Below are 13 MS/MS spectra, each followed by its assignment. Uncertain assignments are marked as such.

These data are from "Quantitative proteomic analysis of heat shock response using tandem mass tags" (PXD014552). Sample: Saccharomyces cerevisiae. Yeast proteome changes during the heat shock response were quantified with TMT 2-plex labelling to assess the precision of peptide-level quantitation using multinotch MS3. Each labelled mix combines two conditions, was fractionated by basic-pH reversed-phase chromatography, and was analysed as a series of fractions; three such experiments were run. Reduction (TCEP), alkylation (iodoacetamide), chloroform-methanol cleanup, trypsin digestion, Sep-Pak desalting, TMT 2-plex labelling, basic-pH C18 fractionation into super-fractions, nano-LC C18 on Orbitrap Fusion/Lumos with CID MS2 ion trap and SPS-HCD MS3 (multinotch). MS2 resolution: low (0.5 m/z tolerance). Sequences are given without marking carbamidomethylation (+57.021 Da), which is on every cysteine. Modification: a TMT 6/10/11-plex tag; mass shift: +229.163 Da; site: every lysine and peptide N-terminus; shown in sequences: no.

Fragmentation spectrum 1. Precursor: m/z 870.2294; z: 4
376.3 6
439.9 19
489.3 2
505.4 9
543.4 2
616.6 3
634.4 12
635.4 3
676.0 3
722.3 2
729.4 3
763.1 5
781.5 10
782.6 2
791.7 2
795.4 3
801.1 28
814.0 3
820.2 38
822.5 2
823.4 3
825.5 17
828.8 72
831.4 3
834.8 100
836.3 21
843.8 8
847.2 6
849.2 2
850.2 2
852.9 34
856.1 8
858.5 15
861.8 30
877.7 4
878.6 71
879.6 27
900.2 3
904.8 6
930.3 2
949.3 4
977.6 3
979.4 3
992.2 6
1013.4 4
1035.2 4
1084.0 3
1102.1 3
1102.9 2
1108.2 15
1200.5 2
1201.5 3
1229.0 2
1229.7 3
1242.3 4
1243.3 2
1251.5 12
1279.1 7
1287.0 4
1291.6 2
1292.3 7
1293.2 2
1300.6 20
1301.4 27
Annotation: 376.3 y1 +K | 505.4 y2 +E | 634.4 y3 +E | 781.5 y4 +F | 878.6 y5 +P | 439.9 y5^2 | 977.6 y6 +V | 543.4 b3 +AIE | 836.3 b11^2 | 801.1 b17^3 | 1251.5 b18^2 +T | 834.8 b18^3 | 1300.6 b19^2 +V | 635.4 y3 M+1 | 782.6 y4 M+1 | 879.6 y5 M+1
Putative peptide: AIENINNSKLDRVVCTNTVPFEEK [0.99]

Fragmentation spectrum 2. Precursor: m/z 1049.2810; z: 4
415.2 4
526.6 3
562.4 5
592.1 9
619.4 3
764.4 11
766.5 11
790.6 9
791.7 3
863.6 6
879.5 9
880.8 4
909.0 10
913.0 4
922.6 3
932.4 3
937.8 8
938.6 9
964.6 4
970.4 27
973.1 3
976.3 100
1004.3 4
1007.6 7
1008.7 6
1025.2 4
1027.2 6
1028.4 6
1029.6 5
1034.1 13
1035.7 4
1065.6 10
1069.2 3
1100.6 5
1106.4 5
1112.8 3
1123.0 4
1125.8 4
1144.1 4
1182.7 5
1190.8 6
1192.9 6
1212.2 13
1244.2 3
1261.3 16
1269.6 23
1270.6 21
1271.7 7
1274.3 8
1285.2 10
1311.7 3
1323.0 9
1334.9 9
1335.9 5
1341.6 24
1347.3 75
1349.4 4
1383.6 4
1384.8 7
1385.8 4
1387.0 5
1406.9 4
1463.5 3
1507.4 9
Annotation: 790.6 y3 +GKK | 1182.7 y6 +MNF | 592.1 y6^2 | 1311.7 y7 +E | 909.0 y11^2 | 973.1 y12^2 +E | 1463.5 y21^2 | 415.2 b2 +NA | 562.4 b3 +F | 619.4 b4 +G | 766.5 b5 +F | 879.5 b6 +I | 1007.6 b7 +Q | 1269.6 b9 +FD | 1383.6 b10 +N | 976.3 b15^2 | 1069.2 b17^2 +DA | 1125.8 b18^2 +I | 1334.9 b21^2 +ECE | 1261.3 b20-H2O^2 | 791.7 y3 M+1 | 1008.7 b7 M+1 | 1270.6 b9 M+1
Putative peptide: NAFGFIQFDNPQSVRDAIECESQEMNFGKK [0.99]

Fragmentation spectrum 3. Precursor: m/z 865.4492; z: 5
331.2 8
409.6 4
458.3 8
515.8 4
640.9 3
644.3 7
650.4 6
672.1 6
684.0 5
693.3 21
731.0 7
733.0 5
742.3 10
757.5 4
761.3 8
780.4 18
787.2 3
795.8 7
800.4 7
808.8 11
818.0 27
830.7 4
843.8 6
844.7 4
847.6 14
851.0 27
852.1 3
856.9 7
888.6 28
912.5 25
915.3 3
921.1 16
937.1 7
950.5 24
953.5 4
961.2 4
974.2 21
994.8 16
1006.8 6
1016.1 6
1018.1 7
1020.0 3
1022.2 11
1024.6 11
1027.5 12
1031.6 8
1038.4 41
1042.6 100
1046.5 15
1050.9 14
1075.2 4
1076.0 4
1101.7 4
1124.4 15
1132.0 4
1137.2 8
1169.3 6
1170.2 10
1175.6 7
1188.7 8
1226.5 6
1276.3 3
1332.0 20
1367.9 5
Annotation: 331.2 y2 +RR | 937.1 y16^2 | 1022.2 y18^2 +GI | 1050.9 y19^2 +G | 1124.4 y20^2 +F | 994.8 y24^3 | 1137.2 y28^3 | 644.3 b4 | 915.3 b6 +RD | 458.3 b6^2 | 780.4 b17^3 | 818.0 b18^3 +I | 851.0 b19^3 +V | 888.6 b20^3 +L | 950.5 b22^3 +AN | 1027.5 b24^3 +AC | 1046.5 b25^3 +G | 742.3 y5-H2O | 912.5 y7-H2O or b21^3 | 1332.0 b32^3 or b20^2
Putative peptide: ATIERDGQLETFKEFGGIVLANACGPCIGQWDRR [0.99]

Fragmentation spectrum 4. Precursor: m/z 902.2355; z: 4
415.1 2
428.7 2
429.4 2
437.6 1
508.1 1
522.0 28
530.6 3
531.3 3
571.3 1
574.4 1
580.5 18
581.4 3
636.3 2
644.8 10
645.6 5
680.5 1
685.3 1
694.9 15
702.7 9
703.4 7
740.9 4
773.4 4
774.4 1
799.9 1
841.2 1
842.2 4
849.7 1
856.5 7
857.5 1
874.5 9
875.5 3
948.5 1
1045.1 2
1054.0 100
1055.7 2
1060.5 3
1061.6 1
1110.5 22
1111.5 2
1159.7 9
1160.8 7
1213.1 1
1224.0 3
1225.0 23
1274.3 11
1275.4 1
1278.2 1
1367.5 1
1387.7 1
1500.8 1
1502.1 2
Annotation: 1054.0 y15^2 | 1110.5 y16^2 +L | 773.4 b6 | 874.5 b7 +T | 1060.5 b8 +W | 580.5 b9^2 +V | 644.8 b10^2 +E | 702.7 b5 or y15^3 | 1159.7 b9 or y17^2 | 774.4 b6 M+1 | 875.5 b7 M+1 | 1061.6 b8 M+1
Putative peptide: VASSQATWVEVLPLTLCSHDENFKFLR [0.99]

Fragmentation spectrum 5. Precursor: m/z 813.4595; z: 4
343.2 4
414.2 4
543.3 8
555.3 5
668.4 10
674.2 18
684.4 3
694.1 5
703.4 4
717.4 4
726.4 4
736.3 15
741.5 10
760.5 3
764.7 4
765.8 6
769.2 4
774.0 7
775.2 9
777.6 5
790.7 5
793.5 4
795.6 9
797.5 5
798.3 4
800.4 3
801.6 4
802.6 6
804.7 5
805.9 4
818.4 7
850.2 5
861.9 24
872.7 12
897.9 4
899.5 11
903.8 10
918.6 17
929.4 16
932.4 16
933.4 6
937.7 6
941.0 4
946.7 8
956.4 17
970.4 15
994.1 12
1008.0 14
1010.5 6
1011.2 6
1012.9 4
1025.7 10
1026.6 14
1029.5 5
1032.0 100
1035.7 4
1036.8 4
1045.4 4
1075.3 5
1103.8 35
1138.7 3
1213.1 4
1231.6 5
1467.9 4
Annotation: 555.3 y5 | 668.4 y6 +L | 797.5 y7 +E | 1029.5 y9 +TM | 694.1 y10^2 +K | 872.7 y11^2 +K | 929.4 y12^2 +I | 674.2 y13^3 +Y | 1075.3 y14^2 +E | 1103.8 y15^2 +G | 736.3 y15^3 | 903.8 y19^3 | 970.4 y21^3 +AE | 343.2 b1 +L | 414.2 b2 +A | 543.3 b3 +E | 703.4 b4 +C | 818.4 b5 +D | 932.4 b6 +N | 1045.4 b7 +I | 1231.6 b9 +GE | 741.5 b13^3 | 775.2 b14^3 +T | 861.9 b16^3 +ME | 899.5 b17^3 +L | 918.6 b18^3 +G | 956.4 b19^3 +I | 994.1 b20^3 +L | 1026.6 b21^3 +P | 800.4 b5-H2O | 933.4 b6 M+1
Putative peptide: LAECDNIGEYIKKTMELGILPR [0.99]

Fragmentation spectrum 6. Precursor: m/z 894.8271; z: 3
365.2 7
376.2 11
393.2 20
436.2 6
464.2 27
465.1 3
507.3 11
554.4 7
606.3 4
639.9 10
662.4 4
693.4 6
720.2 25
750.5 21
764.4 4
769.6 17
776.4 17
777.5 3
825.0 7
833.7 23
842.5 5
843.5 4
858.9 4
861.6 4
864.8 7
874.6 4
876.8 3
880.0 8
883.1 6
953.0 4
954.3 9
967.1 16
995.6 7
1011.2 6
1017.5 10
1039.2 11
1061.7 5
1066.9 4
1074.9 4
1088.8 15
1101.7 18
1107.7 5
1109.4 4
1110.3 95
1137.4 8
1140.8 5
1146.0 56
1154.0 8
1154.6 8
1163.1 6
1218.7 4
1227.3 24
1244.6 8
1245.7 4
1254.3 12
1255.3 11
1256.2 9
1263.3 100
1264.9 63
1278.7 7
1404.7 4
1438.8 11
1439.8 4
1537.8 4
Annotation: 376.2 y1 +K | 507.3 y2 +M | 606.3 y3 +V | 693.4 y4 +S | 750.5 y5 +G | 1107.7 y6 +K | 554.4 y6^2 | 1278.7 y8 +GN | 639.9 y8^2 | 1438.8 y9 +C | 720.2 y9^2 | 1537.8 y10 +V | 769.6 y10^2 | 833.7 y11^2 +Q | 954.3 y13^2 +LQ | 1011.2 y14^2 +N | 1061.7 y15^2 +T | 1110.3 y16^2 +P | 1146.0 y17^2 +A | 393.2 b1 +Y | 464.2 b2 +A | 662.4 b4 +PT | 776.4 b5 +N | 1017.5 b7 +LQ | 1244.6 b9 +QV | 1404.7 b10 +C | 967.1 b13^2 +GNK | 995.6 b14^2 +G | 1039.2 b15^2 +S | 1088.8 b16^2 +V | 365.2 a1 | 436.2 a2 | 465.1 b2 M+1 | 777.5 b5 M+1 | 1245.7 b9 M+1 | 1439.8 y9 M+1
Putative peptide: YAPTNLQQVCGNKGSVMK [0.99]

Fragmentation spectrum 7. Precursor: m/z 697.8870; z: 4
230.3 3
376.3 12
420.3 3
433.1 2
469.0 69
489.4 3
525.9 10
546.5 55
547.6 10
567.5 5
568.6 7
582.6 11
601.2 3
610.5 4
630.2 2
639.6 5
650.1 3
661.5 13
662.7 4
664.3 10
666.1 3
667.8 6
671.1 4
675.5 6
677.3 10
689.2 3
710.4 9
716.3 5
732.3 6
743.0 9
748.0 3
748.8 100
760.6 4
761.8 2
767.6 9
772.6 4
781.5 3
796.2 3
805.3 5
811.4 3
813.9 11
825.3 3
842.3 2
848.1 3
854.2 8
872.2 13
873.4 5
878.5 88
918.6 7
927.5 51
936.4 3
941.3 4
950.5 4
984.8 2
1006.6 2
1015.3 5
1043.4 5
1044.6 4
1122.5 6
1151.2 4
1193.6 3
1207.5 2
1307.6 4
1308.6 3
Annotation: 376.3 y1 +K | 489.4 y2 +I | 546.5 y3 +G | 661.5 y4 +D | 760.6 y5 +V | 813.9 y12^2 | 984.8 y15^2 +DNL | 469.0 b4^2 | 525.9 b5^2 +N | 582.6 b6^2 +L | 664.3 b7^2 +Y | 772.6 b9^2 +GC | 1015.3 b13^2 | 677.3 b13^3 | 710.4 b14^3 +V | 748.8 b15^3 +D | 767.6 b16^3 +G | 1207.5 b17^2 +I | 547.6 y3 M+1 | 662.7 y4 M+1
Putative peptide: SKFDNLYGCRESLVDGIK [0.99]

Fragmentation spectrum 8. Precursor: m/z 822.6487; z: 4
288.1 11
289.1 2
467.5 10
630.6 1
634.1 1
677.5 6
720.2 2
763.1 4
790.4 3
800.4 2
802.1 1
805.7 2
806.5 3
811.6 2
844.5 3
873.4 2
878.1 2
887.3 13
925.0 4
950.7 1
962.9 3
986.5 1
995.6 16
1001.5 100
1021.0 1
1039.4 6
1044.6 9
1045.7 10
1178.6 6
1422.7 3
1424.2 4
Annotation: no assignments
Putative peptide: no peptide assigned

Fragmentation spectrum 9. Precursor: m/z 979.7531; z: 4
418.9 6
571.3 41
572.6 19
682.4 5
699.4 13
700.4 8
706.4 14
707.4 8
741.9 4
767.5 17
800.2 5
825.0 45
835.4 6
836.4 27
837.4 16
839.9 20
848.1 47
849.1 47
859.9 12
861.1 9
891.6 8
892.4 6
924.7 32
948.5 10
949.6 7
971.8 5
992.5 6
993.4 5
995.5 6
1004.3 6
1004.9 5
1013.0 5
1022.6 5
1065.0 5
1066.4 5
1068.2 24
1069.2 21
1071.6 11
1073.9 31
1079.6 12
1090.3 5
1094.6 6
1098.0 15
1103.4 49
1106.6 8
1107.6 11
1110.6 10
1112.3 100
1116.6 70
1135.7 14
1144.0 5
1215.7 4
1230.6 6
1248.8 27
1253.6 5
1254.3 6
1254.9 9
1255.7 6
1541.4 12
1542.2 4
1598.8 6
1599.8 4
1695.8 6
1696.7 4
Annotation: no assignments
Putative peptide: not identified

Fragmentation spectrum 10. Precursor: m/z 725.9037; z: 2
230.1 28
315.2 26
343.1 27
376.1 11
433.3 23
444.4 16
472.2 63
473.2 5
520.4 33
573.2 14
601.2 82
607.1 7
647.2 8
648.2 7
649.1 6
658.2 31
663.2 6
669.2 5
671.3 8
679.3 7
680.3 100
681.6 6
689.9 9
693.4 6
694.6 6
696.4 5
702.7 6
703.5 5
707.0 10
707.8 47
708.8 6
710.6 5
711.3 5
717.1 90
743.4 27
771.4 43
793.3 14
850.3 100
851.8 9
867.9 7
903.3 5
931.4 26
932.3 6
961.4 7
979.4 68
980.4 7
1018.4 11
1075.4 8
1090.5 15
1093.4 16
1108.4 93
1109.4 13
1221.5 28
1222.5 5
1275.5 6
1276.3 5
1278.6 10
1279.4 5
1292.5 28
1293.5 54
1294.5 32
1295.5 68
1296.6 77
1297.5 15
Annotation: 376.1 y1 +K | 433.3 y2 +G | 680.3 y4 +CS | 793.3 y5 +I | 850.3 y6 +G | 979.4 y7 +E | 1108.4 y8 +E | 343.1 b1 +I | 472.2 b2 +E | 601.2 b3 +E | 658.2 b4 +G | 771.4 b5 +I | 931.4 b6 +C | 1018.4 b7 +S | 1075.4 b8 +G | 663.2 y4-NH3 | 961.4 y7-H2O | 1090.5 y8-H2O | 315.2 a1 | 573.2 a3 | 717.1 parent-H2O^2 | 473.2 b2 M+1 | 932.3 b6 M+1 | 980.4 y7 M+1 | 1109.4 y8 M+1
Putative peptide: IEEGICSGK [0.99]

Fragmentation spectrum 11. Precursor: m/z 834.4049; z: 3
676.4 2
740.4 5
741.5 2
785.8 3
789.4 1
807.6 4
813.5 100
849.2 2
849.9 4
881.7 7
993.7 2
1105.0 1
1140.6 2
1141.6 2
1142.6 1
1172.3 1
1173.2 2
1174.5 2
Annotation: no assignments
Putative peptide: unassigned

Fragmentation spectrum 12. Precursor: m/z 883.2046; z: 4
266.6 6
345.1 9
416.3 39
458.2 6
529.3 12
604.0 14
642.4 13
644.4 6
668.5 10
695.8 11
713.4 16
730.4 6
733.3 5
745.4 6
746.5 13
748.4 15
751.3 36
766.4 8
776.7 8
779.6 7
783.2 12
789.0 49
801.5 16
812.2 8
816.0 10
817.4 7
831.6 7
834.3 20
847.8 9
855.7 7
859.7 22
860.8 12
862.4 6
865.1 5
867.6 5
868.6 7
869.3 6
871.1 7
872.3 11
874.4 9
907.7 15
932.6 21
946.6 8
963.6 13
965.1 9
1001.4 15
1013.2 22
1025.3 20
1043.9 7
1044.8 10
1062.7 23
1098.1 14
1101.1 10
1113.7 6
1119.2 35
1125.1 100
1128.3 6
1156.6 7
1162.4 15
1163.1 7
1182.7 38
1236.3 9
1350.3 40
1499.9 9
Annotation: 266.6 y2^2 +KR | 831.6 y5 +AVE | 416.3 y5^2 | 946.6 y6 +D | 604.0 y8^2 +FL | 668.5 y9^2 +E | 834.3 y12^2 +TTE | 965.1 y14^2 +YV | 1043.9 y16^2 +SA | 748.4 y17^3 +R | 867.6 y20^3 +NNE | 963.6 y23^3 +ACG | 1001.4 y24^3 +L | 1062.7 y26^3 +LA | 345.1 b1 +D | 458.2 b2 +L | 529.3 b3 +A | 642.4 b4 +L | 713.4 b5 +A | 766.4 b12^2 | 801.5 b13^2 +A | 932.6 b15^2 +YV | 1098.1 b18^2 +TTE | 1162.4 b19^2 +E | 1236.3 b20^2 +F | 1350.3 b22^2 +LD | 1499.9 b25^2 +AVE | 1119.2 b26^3 +K
Putative peptide: DLALACGNNERSAYVTTEEFLDAVEKR [0.99]

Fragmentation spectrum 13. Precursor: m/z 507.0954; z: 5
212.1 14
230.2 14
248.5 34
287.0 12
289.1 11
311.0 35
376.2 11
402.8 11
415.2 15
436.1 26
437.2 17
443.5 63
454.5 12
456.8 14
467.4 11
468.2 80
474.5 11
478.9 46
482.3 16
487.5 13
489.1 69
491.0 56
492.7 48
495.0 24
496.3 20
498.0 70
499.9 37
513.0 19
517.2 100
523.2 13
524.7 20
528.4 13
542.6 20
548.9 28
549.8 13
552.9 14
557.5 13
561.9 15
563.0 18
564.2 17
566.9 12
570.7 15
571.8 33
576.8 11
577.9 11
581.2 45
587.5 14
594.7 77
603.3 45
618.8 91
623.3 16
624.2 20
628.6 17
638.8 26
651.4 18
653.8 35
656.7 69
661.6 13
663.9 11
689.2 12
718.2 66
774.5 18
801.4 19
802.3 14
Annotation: 289.1 y3 +GGR | 436.1 y4 +F | 603.3 y8^2 | 638.8 y9^2 +A | 718.2 y11^2 +GT | 774.5 y12^2 +L | 415.2 b2 +GQ | 528.4 b3 +L | 443.5 b4^2 +K | 628.6 b8^2 | 663.9 b9^2 +A | 801.4 b11^2 +CD | 653.8 b12^3 +K
Putative peptide: GQLKVLGTACDKHFGGR [0.99]